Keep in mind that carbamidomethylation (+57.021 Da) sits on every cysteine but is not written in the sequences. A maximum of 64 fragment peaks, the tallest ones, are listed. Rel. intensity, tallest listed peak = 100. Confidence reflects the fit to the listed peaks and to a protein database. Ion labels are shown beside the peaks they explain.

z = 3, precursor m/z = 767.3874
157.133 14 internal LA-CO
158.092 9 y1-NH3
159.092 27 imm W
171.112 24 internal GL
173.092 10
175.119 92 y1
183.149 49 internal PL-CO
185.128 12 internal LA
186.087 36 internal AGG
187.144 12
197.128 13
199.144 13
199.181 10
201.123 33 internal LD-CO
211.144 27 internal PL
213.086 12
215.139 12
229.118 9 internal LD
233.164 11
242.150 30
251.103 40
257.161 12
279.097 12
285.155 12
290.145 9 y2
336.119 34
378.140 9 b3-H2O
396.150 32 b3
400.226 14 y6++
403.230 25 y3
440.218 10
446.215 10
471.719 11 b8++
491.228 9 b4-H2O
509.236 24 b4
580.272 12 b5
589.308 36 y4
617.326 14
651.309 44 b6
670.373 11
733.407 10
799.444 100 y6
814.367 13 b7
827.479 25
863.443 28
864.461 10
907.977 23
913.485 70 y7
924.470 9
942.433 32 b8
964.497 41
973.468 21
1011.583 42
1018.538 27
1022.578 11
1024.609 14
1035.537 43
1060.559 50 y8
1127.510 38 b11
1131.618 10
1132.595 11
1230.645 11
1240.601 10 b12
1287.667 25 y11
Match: EEHLAAYQAGGLFNPLWLDR
Confidence in the match: near certain
Calculated mass: 2299.1386 Da
Precursor error: +0.8 ppm
Intensity explained: 60%
Cleavages seen: 15 of 19
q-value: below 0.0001
Protein: Cellulose-binding domain protein (SPO0844, Q5LV58)
Residues: 453-472
Taxon: Ruegeria pomeroyi
Observed mass: 2299.140 Da
Residues the ladder does not order: E1-H3, P15-L16

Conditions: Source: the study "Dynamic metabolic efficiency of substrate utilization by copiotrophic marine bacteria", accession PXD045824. Species listed for the study: Alteromonas macleodii and Ruegeria pomeroyi DSS-3. Experimental condition: strain: DSS-3; material: cells; medium: acetate. Proteins were proteolysed with trypsin. Instrument | Orbitrap Fusion.